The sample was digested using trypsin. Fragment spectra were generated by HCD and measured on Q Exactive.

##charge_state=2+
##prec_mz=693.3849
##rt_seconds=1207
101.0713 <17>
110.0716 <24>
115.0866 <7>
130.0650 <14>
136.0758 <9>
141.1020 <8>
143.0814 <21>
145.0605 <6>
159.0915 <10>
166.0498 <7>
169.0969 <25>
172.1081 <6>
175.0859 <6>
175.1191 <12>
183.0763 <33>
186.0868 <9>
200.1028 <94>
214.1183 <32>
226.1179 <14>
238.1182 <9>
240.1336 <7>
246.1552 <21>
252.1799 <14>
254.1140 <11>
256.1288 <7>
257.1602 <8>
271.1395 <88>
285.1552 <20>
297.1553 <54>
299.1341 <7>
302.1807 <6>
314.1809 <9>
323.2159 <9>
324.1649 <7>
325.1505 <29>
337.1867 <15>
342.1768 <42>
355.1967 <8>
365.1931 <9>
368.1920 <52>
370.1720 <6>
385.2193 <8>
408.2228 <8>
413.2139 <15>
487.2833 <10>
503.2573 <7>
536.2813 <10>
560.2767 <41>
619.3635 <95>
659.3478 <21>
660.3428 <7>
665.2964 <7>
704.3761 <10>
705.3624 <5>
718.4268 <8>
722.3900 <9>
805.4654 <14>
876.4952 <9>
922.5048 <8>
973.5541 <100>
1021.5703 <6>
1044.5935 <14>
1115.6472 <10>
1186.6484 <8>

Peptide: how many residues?
It has 15 residues.

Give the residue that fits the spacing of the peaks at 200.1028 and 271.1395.
The match is alanine (A): gap 71.0367, residue mass 71.0371.

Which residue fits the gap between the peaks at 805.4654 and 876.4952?
That is a gap of 71.0298, so it matches alanine (A) (residue mass 71.0371).

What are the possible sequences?
AQAAAPASVPAQAPK(+8), near certain

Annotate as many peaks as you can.
252.1799 y(2), 323.2159 y(3), 619.3635 y(6), 718.4268 y(7), 805.4654 y(8), 876.4952 y(9), 973.5541 y(10), 487.2833 y(10)²⁺, 1044.5935 y(11), 200.1028 b(2), 271.1395 b(3), 342.1768 b(4), 413.2139 b(5), 183.0763 b(2)-NH3, 254.1140 b(3)-NH3, 324.1649 b(4)-H2O, 325.1505 b(4)-NH3, 172.1081 a(2), 314.1809 a(4), 385.2193 a(5), 115.0866 int AA-CO, 141.1020 int AP-CO, 143.0814 int AA, 169.0969 int AP, 214.1183 int AAA, 238.1182 int PAS-H2O, 240.1336 int AAP, 256.1288 int PAS, 297.1553 int PAQ, 355.1967 int PASV, 368.1920 int PAQA, 101.0713 imm(Q)

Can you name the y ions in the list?
y2, y3, y6, y7, y8, y9, y10 and y11.